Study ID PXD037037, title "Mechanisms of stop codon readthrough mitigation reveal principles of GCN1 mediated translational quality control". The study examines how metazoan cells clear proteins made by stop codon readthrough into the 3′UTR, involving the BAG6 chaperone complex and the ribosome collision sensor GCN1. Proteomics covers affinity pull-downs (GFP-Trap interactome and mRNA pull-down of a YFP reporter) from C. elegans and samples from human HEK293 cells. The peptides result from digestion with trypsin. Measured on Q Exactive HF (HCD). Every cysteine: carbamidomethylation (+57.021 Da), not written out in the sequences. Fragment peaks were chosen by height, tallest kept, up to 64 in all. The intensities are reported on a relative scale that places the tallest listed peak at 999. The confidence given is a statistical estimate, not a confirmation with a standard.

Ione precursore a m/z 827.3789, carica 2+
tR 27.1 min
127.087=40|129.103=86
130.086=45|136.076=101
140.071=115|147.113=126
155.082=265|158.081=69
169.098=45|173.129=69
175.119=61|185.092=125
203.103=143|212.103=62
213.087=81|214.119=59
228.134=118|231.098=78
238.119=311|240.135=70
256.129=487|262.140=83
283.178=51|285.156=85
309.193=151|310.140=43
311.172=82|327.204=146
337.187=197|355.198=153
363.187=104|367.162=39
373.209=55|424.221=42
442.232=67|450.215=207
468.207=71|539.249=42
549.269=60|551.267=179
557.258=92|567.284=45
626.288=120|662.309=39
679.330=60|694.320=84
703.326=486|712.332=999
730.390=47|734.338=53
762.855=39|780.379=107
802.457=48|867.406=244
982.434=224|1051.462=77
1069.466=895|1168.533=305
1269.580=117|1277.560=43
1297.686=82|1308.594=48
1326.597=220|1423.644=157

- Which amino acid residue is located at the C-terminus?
  Lysine, written K.

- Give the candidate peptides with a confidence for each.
  ETPGTVSDSTQTSTDK
ID confidence: 99%

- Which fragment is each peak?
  {"127.09": "int PG-CO", "129.10": "y1-H2O", "130.09": "y1-NH3", "147.11": "y1", "155.08": "int PG", "203.10": "a2", "213.09": "b2-H2O", "231.10": "b2", "238.12": "int TPG-H2O", "256.13": "int TPG", "262.14": "y2", "310.14": "b3-H2O", "355.20": "int PGTV", "363.19": "y3", "367.16": "b4-H2O", "442.23": "int PGTVS", "450.22": "y4", "468.21": "b5-H2O", "551.27": "y5", "557.26": "int PGTVSD", "626.29": "y12-H2O^2", "679.33": "y6", "703.33": "y14-H2O^2", "712.33": "y14^2", "762.86": "y15^2", "780.38": "y7", "867.41": "y8", "982.43": "y9", "1051.46": "y10-H2O", "1069.47": "y10", "1168.53": "y11", "1269.58": "y12", "1308.59": "y13-H2O", "1326.60": "y13", "1423.64": "y14"}

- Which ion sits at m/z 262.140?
  m/z 262.140 is labelled y2, which refers to the last 2 residues (DK), charge 1+.

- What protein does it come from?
  Oxysterol-binding protein (obr-4, O01686, Caenorhabditis elegans), residues 201 to 216.

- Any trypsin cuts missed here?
  No missed sites.